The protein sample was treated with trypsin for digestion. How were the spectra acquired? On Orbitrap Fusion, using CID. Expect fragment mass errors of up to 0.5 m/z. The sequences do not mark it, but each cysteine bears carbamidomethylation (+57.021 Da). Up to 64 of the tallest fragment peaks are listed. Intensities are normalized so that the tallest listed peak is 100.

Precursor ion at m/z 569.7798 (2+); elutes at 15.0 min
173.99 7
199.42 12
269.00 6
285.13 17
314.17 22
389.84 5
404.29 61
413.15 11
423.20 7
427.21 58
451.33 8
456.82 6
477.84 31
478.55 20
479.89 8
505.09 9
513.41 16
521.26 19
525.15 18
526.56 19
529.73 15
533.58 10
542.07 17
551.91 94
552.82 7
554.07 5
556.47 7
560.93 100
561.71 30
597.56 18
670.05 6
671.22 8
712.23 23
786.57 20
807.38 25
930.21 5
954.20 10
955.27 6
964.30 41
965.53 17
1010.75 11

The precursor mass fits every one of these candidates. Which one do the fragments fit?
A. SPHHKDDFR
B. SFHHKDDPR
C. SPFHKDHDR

Select C (SPFHKDHDR). b and y ions matched in the spectrum: 5 for A, 2 for B and 11 for C.

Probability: 99%
Ions assigned: 314.17: b3-H2O, 404.29: y6++, 427.21: y3, 451.33: b4-H2O, 477.84: y7++, 525.15: y4-NH3, 526.56: y8++, 542.07: y4, 560.93: p-H2O++, 670.05: y5, 712.23: b6, 807.38: y6, 954.20: y7, 955.27: y7 13C, 964.30: b8